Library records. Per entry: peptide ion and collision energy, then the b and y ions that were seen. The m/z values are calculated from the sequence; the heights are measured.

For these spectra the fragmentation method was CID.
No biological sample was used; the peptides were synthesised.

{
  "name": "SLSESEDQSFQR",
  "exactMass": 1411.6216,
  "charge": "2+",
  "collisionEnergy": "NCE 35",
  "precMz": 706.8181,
  "mz_values": [201.12,288.16,303.18,417.20,450.25,455.21,498.72,504.23,537.28,563.24,606.76,633.27,663.30,665.34,748.30,780.36,876.36,909.41,963.39,996.44,1110.46,1125.48,1212.51,1238.52],
  "intensity_values": [1,5,14,6,23,1,8,4,56,4,100,8,4,24,13,44,19,26,9,61,6,12,23,11],
  "ann": ["b2+","b3+","y2+","b4+","y3+","y7++","y8++","b5+","y4+","y9++","y10++","b6+","y11++","y5+","b7+","y6+","b8+","y7+","b9+","y8+","b10+","y9+","y10+","b11+"]
}

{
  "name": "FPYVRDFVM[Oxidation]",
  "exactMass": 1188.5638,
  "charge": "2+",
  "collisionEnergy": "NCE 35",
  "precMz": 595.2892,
  "mz_values": [166.05,245.13,265.12,332.18,389.70,391.70,408.19,412.19,463.23,473.23,507.26,512.77,521.75,527.22,663.36,683.32,778.39,782.39,925.46,945.45,1024.53,1042.50],
  "intensity_values": [1,9,5,1,1,1,7,3,2,11,4,14,100,3,5,18,8,18,9,40,36,4],
  "ann": ["y1+","b2+","y2+","b5++","b6++","y6++","b3+","y3+","b7++","y7++","b4+","b8++","y8++","y4+","b5+","y5+","b6+","y6+","b7+","y7+","b8+","y8+"]
}

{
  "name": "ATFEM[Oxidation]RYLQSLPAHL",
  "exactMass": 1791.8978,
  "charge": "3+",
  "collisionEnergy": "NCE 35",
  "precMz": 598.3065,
  "mz_values": [173.09,219.13,269.16,275.67,319.19,320.16,340.20,376.67,383.22,437.25,439.76,449.20,458.21,514.75,521.29,550.33,578.78,599.34,622.29,637.37,672.86,678.83,727.36,737.38,752.34,765.43,810.91,831.41,861.44,878.51,915.40,1028.49,1041.57,1156.55,1197.67,1243.58,1356.66],
  "intensity_values": [2,2,7,1,1,1,2,1,9,100,8,7,11,44,3,18,49,1,29,47,24,36,1,35,3,33,73,5,2,6,5,12,1,1,1,1,1],
  "ann": ["b2+","y4++","y2+","y5++","y6++","b3+","y3+","b6++","y7++","y4+","y8++","b4+","b7++","b8++","y9++","y5+","b9++","y10++","b10++","y6+","y11++","b11++","b12++","y12++","b6+","y7+","y13++","b14++","y14++","y8+","b7+","b8+","y9+","b9+","y10+","b10+","b11+"]
}

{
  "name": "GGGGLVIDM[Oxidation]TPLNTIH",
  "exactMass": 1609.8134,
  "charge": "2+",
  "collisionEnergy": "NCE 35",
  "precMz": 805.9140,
  "mz_values": [229.09,269.16,342.18,370.21,441.25,471.74,484.25,529.25,554.33,585.79,597.34,635.33,669.36,691.87,694.39,720.38,748.89,777.40,795.44,816.39,917.44,942.47,1014.49,1057.50,1127.58,1170.58,1241.62,1269.65,1342.67,1382.73,1439.76,1455.75],
  "intensity_values": [1,2,14,8,35,1,8,1,24,2,3,9,12,4,67,3,2,4,9,6,22,28,1,100,7,100,8,29,2,1,2,10],
  "ann": ["b4+","y2+","b5+","y3+","b6+","y8++","y4+","y9++","b7+","y10++","y5+","y11++","b8+","y12++","y6+","y13++","y14++","y15++","y7+","b9+","b10+","y8+","b11+","y9+","b12+","y10+","b13+","y11+","b14+","y12+","y13+","b15+"]
}

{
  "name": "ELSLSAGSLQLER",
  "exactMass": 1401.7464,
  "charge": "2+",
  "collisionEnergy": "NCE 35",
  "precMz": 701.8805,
  "mz_values": [243.13,304.16,330.17,373.21,417.25,437.24,443.25,480.76,530.28,537.30,545.30,580.82,601.32,637.36,658.34,658.39,745.37,745.42,802.44,858.46,873.48,960.51,986.52,1073.59,1099.60,1160.63,1228.64,1273.71],
  "intensity_values": [4,12,5,1,21,1,4,5,8,6,33,18,13,1,25,25,28,28,100,5,55,71,8,10,5,21,5,1],
  "ann": ["b2+","y2+","b3+","y6++","y3+","y8++","b4+","y9++","b5+","y10++","y4+","y11++","b6+","y12++","b7+","y5+","b8+","y6+","y7+","b9+","y8+","y9+","b10+","y10+","b11+","y11+","b12+","y12+"]
}

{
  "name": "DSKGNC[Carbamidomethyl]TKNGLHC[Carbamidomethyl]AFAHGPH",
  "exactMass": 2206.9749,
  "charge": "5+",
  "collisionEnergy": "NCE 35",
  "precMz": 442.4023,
  "mz_values": [127.07,149.74,155.58,156.08,166.08,173.42,203.07,222.44,224.11,246.12,253.13,259.63,299.47,310.15,331.16,331.63,333.16,345.15,368.68,382.85,388.18,392.52,401.85,439.87,446.20,447.21,448.70,482.57,491.55,502.23,515.23,516.25,517.22,518.25,531.74,564.25,569.59,587.93,588.28,602.28,626.61,633.62,652.62,659.30,662.26,665.32,669.31,698.32,723.35,736.35,763.30,772.34,773.87,845.87,853.89,881.39,891.40,896.38,910.91,939.42,949.92,1003.47,1005.44,1033.44],
  "intensity_values": [1,1,2,40,2,3,6,1,24,10,11,5,6,38,7,7,6,35,20,14,11,17,32,1,3,20,31,52,37,100,38,21,53,30,46,36,18,13,31,6,11,3,9,10,5,11,13,3,2,7,5,3,1,3,1,1,1,2,1,1,1,1,1,1],
  "ann": ["y2++","y4+++","y3++","y1+","b3++","y5+++","b2+","y6+++","y4++","y7+++","y2+","y5++","y8+++","y3+","b3+","b6++","y6++","y9+++","y7++","y10+++","b4+","b11+++","y11+++","y12+++","b8++","y4+","y8++","y13+++","b13+++","b5+","b14+++","y14+++","y9++","y5+","b10++","b15+++","y15+++","b16+++","b11++","y11++","y17+++","b17+++","b18+++","y12++","b6+","y6+","y18+++","y19+++","y13++","y7+","b7+","b14++","y14++","b15++","y15++","b16++","b8+","y8+","y16++","y17++","b17++","y18++","b9+","y9+"]
}

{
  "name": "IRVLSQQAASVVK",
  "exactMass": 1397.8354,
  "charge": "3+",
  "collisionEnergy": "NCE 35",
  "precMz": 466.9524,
  "mz_values": [147.11,173.13,185.13,241.68,246.18,252.16,270.19,285.19,287.68,345.25,349.22,351.71,369.26,413.25,415.74,432.28,448.77,459.26,482.34,484.29,503.32,515.80,527.80,565.33,569.38,574.36,577.34,626.87,643.38,697.44,702.41,825.49,830.47,896.53,917.51],
  "intensity_values": [4,1,5,2,4,1,5,5,3,5,38,13,3,81,12,19,96,22,32,11,78,2,3,7,19,100,10,21,3,18,58,4,1,1,1],
  "ann": ["y1+","y3++","b3++","b4++","y2+","y5++","b2+","b5++","y6++","y3+","b6++","y7++","b3+","b7++","y8++","y4+","b8++","y9++","b4+","b9++","y5+","y10++","b10++","y11++","b5+","y6+","b11++","b12++","y12++","b6+","y7+","b7+","y8+","b8+","y9+"]
}

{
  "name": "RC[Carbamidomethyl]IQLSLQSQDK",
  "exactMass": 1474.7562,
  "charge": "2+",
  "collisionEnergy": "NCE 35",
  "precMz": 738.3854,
  "mz_values": [262.14,317.14,390.20,403.21,430.22,436.24,477.23,500.27,543.79,558.28,580.32,605.29,660.33,665.33,671.37,718.37,758.40,805.41,871.48,918.49,999.54,1046.55,1086.57,1159.63,1214.63,1319.66,1329.66],
  "intensity_values": [18,4,6,2,8,1,49,1,3,31,1,13,3,6,55,18,31,38,62,18,100,6,27,4,32,7,52],
  "ann": ["y2+","b2+","y3+","y7++","b3+","b7++","y4+","b8++","b9++","b4+","y10++","y5+","y11++","b11++","b5+","y6+","b6+","y7+","b7+","y8+","b8+","y9+","b9+","y10+","b10+","y11+","b11+"]
}

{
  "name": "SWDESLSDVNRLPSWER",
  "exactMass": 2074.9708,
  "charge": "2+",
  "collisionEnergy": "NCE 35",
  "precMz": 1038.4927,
  "mz_values": [304.16,490.24,518.19,529.28,577.27,578.81,605.22,636.33,674.33,679.84,701.83,718.30,736.39,750.36,779.90,787.41,793.88,805.34,844.42,886.92,901.94,920.36,943.51,951.44,994.98,1057.55,1156.62,1271.65,1289.58,1358.68,1402.66,1471.77,1499.71,1558.80,1586.74,1687.84,1772.82,1901.87,1988.95],
  "intensity_values": [1,3,4,2,5,54,5,4,35,2,1,5,10,3,45,25,3,6,100,3,18,11,8,4,45,4,28,4,24,4,23,1,3,1,3,1,3,28,1],
  "ann": ["y2+","y3+","b4+","y8++","y4+","y9++","b5+","y10++","y5+","y11++","b12++","b6+","y12++","b13++","y13++","y6+","b14++","b7+","y14++","b15++","y15++","b8+","y7+","b16++","y16++","y8+","y9+","y10+","b11+","y11+","b12+","y12+","b13+","y13+","b14+","y14+","b15+","b16+","y16+"]
}

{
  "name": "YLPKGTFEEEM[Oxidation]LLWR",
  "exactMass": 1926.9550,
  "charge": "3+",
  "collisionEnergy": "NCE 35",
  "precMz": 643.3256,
  "mz_values": [277.15,280.17,294.19,361.20,367.70,374.21,404.22,432.23,468.74,474.28,496.75,502.30,533.27,559.32,561.27,587.37,597.79,634.80,660.37,671.31,713.84,727.85,734.40,777.88,784.39,807.44,826.41,863.44,877.43,936.48,992.49,1065.53,1121.53,1194.57,1341.60,1567.77],
  "intensity_values": [9,1,1,47,1,1,1,3,3,15,3,1,4,1,3,12,7,20,3,11,6,30,8,2,69,2,100,6,25,3,1,3,1,2,1,1],
  "ann": ["b2+","b5++","y4++","y2+","y5++","b3+","b7++","y6++","b8++","y3+","y7++","b4+","b9++","b5+","y8++","y4+","b10++","y9++","b6+","b11++","y11++","b12++","y5+","y12++","b13++","b7+","y13++","y6+","b14++","b8+","y7+","b9+","y8+","b10+","b11+","b13+"]
}

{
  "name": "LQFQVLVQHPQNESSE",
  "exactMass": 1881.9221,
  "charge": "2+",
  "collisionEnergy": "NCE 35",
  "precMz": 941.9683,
  "mz_values": [322.12,389.22,451.17,464.19,517.28,528.22,547.31,565.21,616.35,634.30,683.83,693.27,716.89,729.43,747.86,781.41,790.32,821.40,824.93,828.50,885.43,927.38,956.56,1055.44,1093.62,1154.51,1190.67,1267.59,1318.73,1366.66,1432.77,1494.72,1561.81,1641.79,1648.84],
  "intensity_values": [1,6,2,1,8,1,1,7,29,1,2,6,6,38,3,30,48,39,41,43,6,56,18,29,47,100,2,79,16,24,11,9,7,17,1],
  "ann": ["y3+","b3+","y4+","y8++","b4+","y9++","b9++","y5+","b5+","y11++","y12++","y6+","b12++","b6+","y13++","b13++","y7+","y14++","b14++","b7+","y15++","y8+","b8+","y9+","b9+","y10+","b10+","y11+","b11+","y12+","b12+","y13+","b13+","y14+","b14+"]
}

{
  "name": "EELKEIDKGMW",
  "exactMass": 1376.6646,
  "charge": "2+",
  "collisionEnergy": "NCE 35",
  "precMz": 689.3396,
  "mz_values": [205.10,259.09,315.16,336.14,372.18,375.19,393.16,429.22,493.26,500.27,503.75,521.25,560.30,587.29,624.82,629.31,636.28,742.40,749.37,857.43,878.41,985.52,1006.50,1042.54,1119.59,1173.58,1248.63],
  "intensity_values": [16,20,1,13,11,2,7,1,2,5,28,62,100,45,17,16,59,19,54,35,89,23,38,16,14,30,1],
  "ann": ["y1+","b2+","b5++","y2+","b3+","y6++","y3+","b7++","b8++","b4+","y8++","y4+","y9++","b10++","y10++","b5+","y5+","b6+","y6+","b7+","y7+","b8+","y8+","b9+","y9+","b10+","y10+"]
}